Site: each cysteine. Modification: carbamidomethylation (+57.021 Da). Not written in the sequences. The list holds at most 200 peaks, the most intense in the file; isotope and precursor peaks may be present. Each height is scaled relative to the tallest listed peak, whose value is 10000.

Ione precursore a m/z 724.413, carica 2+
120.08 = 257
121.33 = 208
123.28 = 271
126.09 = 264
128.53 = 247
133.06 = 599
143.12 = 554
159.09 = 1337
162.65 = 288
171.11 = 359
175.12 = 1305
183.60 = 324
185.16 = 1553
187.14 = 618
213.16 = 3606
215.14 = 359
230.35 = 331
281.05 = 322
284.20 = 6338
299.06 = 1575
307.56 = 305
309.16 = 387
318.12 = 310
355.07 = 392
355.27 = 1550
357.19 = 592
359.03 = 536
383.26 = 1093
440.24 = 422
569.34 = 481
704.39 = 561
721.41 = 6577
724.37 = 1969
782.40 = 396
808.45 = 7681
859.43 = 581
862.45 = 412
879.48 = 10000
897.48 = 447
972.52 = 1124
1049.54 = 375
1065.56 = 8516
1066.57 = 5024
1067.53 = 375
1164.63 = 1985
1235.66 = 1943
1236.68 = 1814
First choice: LVAVWASPALQHR [0.99]
Chemical formula: C67H106N20O16; Calculated mass: 1446.8096 Da; Share of listed intensity explained: 74%; Cleavages seen: 8 of 12; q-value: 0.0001; Order not shown by the fragments: L1-V2, P8-L10, Q11-H12
Peak labels:
y1	175.12
y3	440.24
y6	721.41
y7	808.45
y8	879.48
y9	1065.56
y10	1164.63
y11	1235.66
b2	213.16
b3	284.20
b4	383.26
b5	569.34
y6-NH3	704.39
y8-NH3	862.45
a2	185.16
a4	355.27
internal-VA-CO	143.12
internal-VA	171.11
internal-AVW	357.19
Imm-W	159.09

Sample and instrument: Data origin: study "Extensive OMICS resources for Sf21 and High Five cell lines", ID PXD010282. Species in the dataset: Spodoptera frugiperda and Trichoplusia ni. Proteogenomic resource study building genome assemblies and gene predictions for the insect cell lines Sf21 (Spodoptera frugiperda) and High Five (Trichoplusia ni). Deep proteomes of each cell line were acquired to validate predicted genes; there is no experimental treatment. Recorded for this sample: strain: High Five; material: cells; extract: tryptic peptides, high pH reversed-phase prefractionated; method: MaxQuant Andromeda peak list, HCD FTMS. Protease for the digest: trypsin. Fragment peaks have been charge-reduced to 1+ wherever their charge could be determined.